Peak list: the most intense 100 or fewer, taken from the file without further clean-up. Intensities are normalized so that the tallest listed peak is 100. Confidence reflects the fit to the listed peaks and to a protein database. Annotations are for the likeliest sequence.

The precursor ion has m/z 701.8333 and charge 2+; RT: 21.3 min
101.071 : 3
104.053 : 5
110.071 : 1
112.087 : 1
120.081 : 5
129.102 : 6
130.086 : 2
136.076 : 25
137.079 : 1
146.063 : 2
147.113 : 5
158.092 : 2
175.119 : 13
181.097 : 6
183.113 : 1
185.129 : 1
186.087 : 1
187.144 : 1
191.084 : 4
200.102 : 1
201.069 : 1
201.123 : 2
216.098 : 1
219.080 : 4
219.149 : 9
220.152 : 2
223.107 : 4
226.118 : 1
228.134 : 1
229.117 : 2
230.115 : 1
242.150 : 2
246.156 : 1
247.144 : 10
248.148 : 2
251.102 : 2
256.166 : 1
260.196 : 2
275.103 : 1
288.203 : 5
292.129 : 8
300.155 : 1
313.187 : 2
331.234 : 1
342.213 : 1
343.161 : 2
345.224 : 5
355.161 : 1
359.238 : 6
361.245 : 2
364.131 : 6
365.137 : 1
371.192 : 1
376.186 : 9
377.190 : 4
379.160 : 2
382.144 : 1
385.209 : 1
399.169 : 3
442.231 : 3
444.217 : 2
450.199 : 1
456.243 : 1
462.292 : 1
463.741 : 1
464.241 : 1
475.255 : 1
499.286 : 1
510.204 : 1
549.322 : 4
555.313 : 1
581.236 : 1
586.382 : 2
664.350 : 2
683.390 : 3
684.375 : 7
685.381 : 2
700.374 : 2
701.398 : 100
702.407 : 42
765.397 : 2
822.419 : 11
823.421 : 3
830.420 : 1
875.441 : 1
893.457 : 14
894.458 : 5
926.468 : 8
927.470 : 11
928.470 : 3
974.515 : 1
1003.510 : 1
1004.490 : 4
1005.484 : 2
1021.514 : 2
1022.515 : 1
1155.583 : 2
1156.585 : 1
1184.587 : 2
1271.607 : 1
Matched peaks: nothing assigned
Top hit: no reliable match
Measured neutral mass: 1401.652 Da

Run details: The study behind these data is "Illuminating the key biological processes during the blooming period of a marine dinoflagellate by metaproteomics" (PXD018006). Sample organism: Prorocentrum donghaiense. Sample conditions: material: cells (field phytoplankton); setting: coastal sea, dinoflagellate bloom area; extract: tryptic peptides, high-pH reversed-phase fraction. The protease used was trypsin. MS/MS on Q Exactive HF, fragmentation by HCD.